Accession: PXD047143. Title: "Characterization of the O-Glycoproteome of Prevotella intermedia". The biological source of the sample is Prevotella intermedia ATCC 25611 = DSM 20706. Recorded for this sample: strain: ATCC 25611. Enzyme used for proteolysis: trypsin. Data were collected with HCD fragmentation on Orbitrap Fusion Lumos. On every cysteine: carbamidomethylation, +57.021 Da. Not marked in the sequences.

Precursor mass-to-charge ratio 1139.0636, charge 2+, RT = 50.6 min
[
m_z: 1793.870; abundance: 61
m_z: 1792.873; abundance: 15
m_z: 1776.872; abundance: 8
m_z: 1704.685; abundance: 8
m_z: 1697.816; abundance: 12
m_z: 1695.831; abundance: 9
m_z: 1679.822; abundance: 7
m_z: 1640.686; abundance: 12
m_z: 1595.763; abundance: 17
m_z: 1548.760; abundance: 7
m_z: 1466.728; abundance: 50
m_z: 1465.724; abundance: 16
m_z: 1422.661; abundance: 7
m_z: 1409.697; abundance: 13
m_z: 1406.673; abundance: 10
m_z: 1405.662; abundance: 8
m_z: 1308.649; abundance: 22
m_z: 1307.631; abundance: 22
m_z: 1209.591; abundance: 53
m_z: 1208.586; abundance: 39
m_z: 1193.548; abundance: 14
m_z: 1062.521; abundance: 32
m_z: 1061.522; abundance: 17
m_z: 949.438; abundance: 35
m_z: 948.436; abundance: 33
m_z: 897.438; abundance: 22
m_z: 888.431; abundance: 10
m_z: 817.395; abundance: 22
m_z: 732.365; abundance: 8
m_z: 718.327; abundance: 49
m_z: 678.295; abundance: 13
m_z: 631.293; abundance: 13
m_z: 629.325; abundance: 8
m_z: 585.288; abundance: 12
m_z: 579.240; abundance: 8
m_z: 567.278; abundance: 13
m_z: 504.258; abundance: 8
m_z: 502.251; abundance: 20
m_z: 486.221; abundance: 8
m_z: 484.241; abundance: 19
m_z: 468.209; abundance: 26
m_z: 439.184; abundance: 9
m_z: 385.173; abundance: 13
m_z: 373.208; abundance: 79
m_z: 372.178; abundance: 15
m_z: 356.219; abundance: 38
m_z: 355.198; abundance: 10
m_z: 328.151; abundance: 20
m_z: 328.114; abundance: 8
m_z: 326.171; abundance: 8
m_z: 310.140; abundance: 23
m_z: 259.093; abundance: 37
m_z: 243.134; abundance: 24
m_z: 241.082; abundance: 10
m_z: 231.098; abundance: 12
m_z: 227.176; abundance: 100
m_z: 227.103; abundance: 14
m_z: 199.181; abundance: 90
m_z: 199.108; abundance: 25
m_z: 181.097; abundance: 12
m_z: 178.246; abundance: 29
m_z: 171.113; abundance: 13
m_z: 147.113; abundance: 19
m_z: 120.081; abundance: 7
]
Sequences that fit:
1) LLEEPTEGTVFLMVSEEPEK (prob. 99%)
Elemental formula: C101H161N21O36S | Precursor mass error: -0.3 ppm | Matched intensity: 66% | Observed mass: 2276.113 Da | Stretches of unproven order: T6-E7, G8-V10, P18-E19
Fragment annotation:
120.081,imm F
147.113,y1
171.113,internal PT-CO
181.097,internal PT-H2O
199.108,internal PT
199.181,a2
227.103,internal EP
227.176,b2
231.098,internal TE
241.082,internal EE-H2O
243.134,internal LE
259.093,internal EE
310.140,internal EPT-H2O
328.151,internal EPT
355.198,y3-H2O
356.219,b3
372.178,internal LEE
373.208,y3
385.173,internal PTEG
484.241,y4-H2O
486.221,internal PTEGT
502.251,y4
585.288,internal PTEGTV
631.293,y5
718.327,y6
817.395,y7
888.431,y16-NH3++
948.436,y8
949.438,y8 13C
1061.522,y9
1208.586,y10
1209.591,y10 13C
1465.724,y13
1695.831,y15
1792.873,y16